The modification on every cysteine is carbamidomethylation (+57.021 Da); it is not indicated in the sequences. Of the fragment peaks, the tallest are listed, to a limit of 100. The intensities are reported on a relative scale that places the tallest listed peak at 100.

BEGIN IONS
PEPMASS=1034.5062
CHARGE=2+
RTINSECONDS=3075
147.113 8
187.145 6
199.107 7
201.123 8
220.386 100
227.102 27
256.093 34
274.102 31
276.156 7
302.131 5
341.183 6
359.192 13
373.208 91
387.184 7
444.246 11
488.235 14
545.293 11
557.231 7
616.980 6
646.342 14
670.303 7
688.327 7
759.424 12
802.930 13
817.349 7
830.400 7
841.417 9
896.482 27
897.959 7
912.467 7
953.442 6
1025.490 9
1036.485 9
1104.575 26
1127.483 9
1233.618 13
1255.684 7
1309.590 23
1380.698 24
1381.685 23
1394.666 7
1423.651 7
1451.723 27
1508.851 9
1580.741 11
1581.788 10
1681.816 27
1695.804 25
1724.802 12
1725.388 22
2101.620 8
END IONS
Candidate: GTDITEAFEAHHLTTAPEK - high
Formula: C90H138N24O32 | Calculated mass: 2066.9909 Da | Share of listed intensity explained: 64% | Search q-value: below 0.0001 | From protein: Cytochrome b5-related protein (Cyt-b5-r, P19967) | Position in protein: 71-89 | Organism: Drosophila melanogaster
Matched peaks: 147.113 (y1) | 199.107 (int(PE-CO)) | 227.102 (int(PE)) | 256.093 (b3-H2O) | 274.102 (b3) | 276.156 (y2) | 359.192 (a4) | 373.208 (y3) | 387.184 (b4) | 444.246 (y4) | 488.235 (b5) | 545.293 (y5) | 646.342 (y6) | 670.303 (b7-H2O) | 688.327 (b7) | 759.424 (y7) | 841.417 (y15++) | 896.482 (y8) | 897.959 (y16++) | 1025.490 (p-H2O++) | 1104.575 (y10) | 1233.618 (y11) | 1309.590 (b12) | 1380.698 (y12) | 1451.723 (y13) | 1580.741 (y14) | 1681.816 (y15) | 1695.804 (b16)

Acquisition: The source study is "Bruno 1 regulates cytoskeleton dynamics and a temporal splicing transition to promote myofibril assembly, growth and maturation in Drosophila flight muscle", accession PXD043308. Organism of origin: Drosophila melanogaster. Sample details: material: flight muscle. The proteins had been digested by trypsin. Fragmentation by HCD; spectra measured on Q Exactive HF.